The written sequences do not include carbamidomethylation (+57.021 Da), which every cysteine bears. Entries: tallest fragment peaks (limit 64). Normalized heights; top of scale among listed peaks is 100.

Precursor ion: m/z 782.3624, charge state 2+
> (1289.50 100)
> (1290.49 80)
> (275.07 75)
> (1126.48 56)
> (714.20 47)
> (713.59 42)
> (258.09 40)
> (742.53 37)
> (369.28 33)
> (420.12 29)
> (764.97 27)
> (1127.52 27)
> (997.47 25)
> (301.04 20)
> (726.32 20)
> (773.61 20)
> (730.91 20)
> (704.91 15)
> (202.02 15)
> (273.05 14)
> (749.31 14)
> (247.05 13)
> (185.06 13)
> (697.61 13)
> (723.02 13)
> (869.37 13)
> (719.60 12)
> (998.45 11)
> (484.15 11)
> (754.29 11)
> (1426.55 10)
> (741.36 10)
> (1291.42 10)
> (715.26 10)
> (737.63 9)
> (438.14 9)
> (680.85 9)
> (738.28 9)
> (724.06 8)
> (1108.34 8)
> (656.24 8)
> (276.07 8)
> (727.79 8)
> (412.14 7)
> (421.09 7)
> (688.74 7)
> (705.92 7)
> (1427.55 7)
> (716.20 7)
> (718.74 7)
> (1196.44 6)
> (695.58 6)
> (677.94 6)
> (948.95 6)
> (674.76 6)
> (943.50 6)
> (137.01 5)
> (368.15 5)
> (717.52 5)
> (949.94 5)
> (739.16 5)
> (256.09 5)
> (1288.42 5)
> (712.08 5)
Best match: HHYEQQQEDLAR[Label:13C(6)15N(4)], high, 99%
Monoisotopic mass: 1562.7101 Da
Precursor error: +0.1 ppm
Explained intensity: 56%
Measured neutral mass: 1562.710 Da
Order taken from the database: Q7-E8
Fragment assignments:
> (1289.50 100) "y10"
> (1290.49 80) "y10 iso1"
> (275.07 75) "b2"
> (1126.48 56) "y9"
> (714.20 47) "y11^2+"
> (713.59 42) "?"
> (258.09 40) "?"
> (742.53 37) "?"
> (369.28 33) "y3"
> (420.12 29) "b3-H2O"
> (764.97 27) "?"
> (1127.52 27) "y9 iso1"
> (997.47 25) "y8"
> (301.04 20) "?"
> (726.32 20) "?"
> (773.61 20) "precursor-H2O^2+"
> (730.91 20) "?"
> (704.91 15) "y11-H2O^2+"
> (202.02 15) "?"
> (273.05 14) "?"
> (749.31 14) "?"
> (247.05 13) "a2"
> (185.06 13) "y1"
> (697.61 13) "?"
> (723.02 13) "?"
> (869.37 13) "y7"
> (719.60 12) "?"
> (998.45 11) "y8 iso1"
> (484.15 11) "y4"
> (754.29 11) "?"
> (1426.55 10) "y11"
> (741.36 10) "y6"
> (1291.42 10) "?"
> (715.26 10) "?"
> (737.63 9) "?"
> (438.14 9) "b3"
> (680.85 9) "?"
> (738.28 9) "?"
> (724.06 8) "?"
> (1108.34 8) "y9-H2O"
> (656.24 8) "?"
> (276.07 8) "?"
> (727.79 8) "?"
> (412.14 7) "b6^2+"
> (421.09 7) "?"
> (688.74 7) "?"
> (705.92 7) "?"
> (1427.55 7) "y11 iso1"
> (716.20 7) "?"
> (718.74 7) "?"
> (1196.44 6) "?"
> (695.58 6) "?"
> (677.94 6) "?"
> (948.95 6) "?"
> (674.76 6) "?"
> (943.50 6) "?"
> (137.01 5) "?"
> (368.15 5) "?"
> (717.52 5) "?"
> (949.94 5) "?"
> (739.16 5) "?"
> (256.09 5) "y2"
> (1288.42 5) "?"
> (712.08 5) "?"

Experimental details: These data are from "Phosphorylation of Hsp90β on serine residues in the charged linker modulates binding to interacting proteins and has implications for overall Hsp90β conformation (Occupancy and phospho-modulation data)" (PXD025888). The biological source of the sample is Homo sapiens. The instrument was Orbitrap Fusion. Low-resolution MS/MS; allow 0.5 m/z on fragment masses.